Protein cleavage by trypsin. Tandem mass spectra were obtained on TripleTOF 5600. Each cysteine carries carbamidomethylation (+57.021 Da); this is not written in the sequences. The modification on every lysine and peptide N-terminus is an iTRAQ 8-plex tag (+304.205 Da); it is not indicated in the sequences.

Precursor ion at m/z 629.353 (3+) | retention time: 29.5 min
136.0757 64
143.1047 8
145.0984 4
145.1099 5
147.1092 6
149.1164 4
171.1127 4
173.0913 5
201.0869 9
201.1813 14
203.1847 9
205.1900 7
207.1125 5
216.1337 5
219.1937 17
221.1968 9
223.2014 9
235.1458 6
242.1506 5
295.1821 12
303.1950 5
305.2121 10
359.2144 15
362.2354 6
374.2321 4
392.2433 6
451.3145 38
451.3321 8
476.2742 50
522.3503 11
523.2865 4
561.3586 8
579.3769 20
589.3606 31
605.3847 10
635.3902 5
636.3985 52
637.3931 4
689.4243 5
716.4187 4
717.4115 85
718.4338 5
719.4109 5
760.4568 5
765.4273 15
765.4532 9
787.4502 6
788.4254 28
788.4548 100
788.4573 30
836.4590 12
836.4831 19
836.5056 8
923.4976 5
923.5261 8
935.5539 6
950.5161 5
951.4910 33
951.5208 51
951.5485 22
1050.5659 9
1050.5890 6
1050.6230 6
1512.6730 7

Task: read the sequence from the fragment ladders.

Converting the precursor at m/z 629.353 (3+) to neutral mass gives 1885.037 Da.

y series, C-terminal residue first, counted from water plus a proton (19.018):
y1 451.3145: +432.2967 = K(+304.21)
y2 522.3503: +71.0358 = A
y3 579.3769: +57.0266 = G
y4 636.3985: +57.0216 = G
y5 765.4532: +129.0547 = E
y6 836.4831: +71.0299 = A
y7 935.5539: +99.0708 = V
Last y ion to whole peptide (MH+): 950.49 = a gap, left open

The b ladder begins at 1.007 (a proton) and is read from the N-terminus:
b1 362.2354: +361.2281 = G with the terminal +304.21
b2 476.2742: +114.0388 = N
b3 589.3606: +113.0864 = L/I
b4 717.4115: +128.0509 = Q
b5 788.4573: +71.0458 = A
b6 951.5208: +163.0635 = Y
b7 1050.5890: +99.0682 = V

Sequence matched: GNLQAYVAEGGAK (theoretical mass 1885.052 Da). The steps do not tell L from I, so the letters chosen there are not shown by the ladders.

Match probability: 99%
Interpreted peaks: {"imm. Y": 136.0757, "int. VA": 171.1127, "int. AE-CO": 173.0913, "int. AE": 201.0869, "int. LQ": 242.1506, "intact tag": 305.2121, "b1": 362.2354, "y1": 451.3145, "b2": 476.2742, "y2": 522.3503, "a3": 561.3586, "y3": 579.3769, "b3": 589.3606, "y4": 636.3985, "a4": 689.4243, "b4": 717.4115, "a5": 760.4568, "y5": 765.4532, "b5": 788.4573, "y6": 836.4831, "a6": 923.5261, "y7": 935.5539, "b6": 951.5208, "b7": 1050.5890}